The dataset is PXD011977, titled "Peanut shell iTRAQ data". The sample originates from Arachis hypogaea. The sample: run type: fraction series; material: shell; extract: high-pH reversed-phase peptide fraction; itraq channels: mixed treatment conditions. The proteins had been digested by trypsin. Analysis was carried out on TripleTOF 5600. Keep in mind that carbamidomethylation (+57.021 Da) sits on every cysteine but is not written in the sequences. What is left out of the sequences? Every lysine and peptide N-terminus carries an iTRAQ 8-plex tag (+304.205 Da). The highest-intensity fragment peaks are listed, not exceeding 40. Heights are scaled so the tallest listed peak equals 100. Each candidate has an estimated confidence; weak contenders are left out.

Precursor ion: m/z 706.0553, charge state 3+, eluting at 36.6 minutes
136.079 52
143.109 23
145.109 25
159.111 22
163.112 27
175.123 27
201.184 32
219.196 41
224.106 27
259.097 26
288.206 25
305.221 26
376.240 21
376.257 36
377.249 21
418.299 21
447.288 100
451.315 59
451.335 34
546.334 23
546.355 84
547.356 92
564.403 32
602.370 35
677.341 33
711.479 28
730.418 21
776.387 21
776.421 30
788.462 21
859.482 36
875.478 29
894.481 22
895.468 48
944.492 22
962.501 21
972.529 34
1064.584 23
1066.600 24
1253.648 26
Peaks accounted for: 451.315 y1, 564.403 y2, 711.479 y3, 376.257 b1, 677.341 b4, 776.421 b5, 875.478 b6, 962.501 b7, 944.492 b7-H2O
Proposed peptide: AEGDVVSVNMVFLK
Reliability: secure
Mods: only the fixed ones; Theoretical neutral mass: 2115.1859 Da; Mass error: -19.8 ppm; Explained intensity: 21%; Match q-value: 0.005; Precursor neutral mass: 2115.144 Da